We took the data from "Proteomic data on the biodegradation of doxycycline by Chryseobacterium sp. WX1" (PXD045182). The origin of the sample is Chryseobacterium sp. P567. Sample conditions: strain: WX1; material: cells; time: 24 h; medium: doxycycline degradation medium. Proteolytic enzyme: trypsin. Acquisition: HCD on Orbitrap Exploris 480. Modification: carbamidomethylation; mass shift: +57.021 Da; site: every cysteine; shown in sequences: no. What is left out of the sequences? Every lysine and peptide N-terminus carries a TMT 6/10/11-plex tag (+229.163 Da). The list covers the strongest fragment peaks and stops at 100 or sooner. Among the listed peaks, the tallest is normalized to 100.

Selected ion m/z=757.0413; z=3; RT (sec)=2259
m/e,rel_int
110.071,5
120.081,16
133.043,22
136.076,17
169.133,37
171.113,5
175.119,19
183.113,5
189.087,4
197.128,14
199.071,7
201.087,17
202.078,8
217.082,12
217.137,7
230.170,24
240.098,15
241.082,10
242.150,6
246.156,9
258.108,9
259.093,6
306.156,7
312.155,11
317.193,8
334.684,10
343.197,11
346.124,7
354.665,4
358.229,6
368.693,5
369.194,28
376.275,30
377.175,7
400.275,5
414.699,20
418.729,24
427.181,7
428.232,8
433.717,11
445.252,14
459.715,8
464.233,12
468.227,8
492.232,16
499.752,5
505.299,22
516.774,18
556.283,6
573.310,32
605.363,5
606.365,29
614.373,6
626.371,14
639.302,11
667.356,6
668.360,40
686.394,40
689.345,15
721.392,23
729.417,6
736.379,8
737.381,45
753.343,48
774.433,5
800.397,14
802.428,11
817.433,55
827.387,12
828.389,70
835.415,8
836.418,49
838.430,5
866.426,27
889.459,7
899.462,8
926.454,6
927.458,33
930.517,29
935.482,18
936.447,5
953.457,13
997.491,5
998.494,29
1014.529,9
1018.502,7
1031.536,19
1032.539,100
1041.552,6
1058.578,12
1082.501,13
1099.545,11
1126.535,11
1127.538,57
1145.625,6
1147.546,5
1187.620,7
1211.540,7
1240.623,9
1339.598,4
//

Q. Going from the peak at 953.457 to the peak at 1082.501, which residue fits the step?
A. The spacing comes out at 129.044. That corresponds to glutamate (E), residue mass 129.043.

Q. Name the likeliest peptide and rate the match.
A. {"M(ox)DFNLSEEQLMIQQAAR": "99%"}

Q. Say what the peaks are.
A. immonium F (120.081); y1 (175.119); whole tag (230.170); y2 (246.156); y3 (317.193); internal SEE (346.124); b2-CH4SO (428.232); y4 (445.252); a2 (464.233); b2 (492.232); y5-NH3 (556.283); y5 (573.310); b3 (639.302); y6 (686.394); b4-CH4SO (689.345); b4 (753.343); b5-CH4SO (802.428); y7 (817.433); a5 (838.430); b5 (866.426); b6-CH4SO (889.459); y8 (930.517); b6 (953.457); b7-CH4SO (1018.502); y9-NH3 (1041.552); y9 (1058.578); b7 (1082.501); b8-CH4SO (1147.546); y10 (1187.620); b8 (1211.540); b9 (1339.598)

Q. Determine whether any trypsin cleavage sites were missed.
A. No site was missed.

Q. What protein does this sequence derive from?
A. Cyclohex-1-ene-1-carbonyl-CoA dehydrogenase (AOB46_04740, A0A0N0IXF9, Chryseobacterium indologenes), residues 1 to 17 (other genes whose proteins hold it: 5).

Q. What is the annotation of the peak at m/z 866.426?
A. Identity of m/z 866.426: b5 - the first 5 residues (MDFNL), charge 1+.

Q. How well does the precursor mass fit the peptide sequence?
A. With a calculated m/z of 757.0433, the error comes to -2.7 ppm.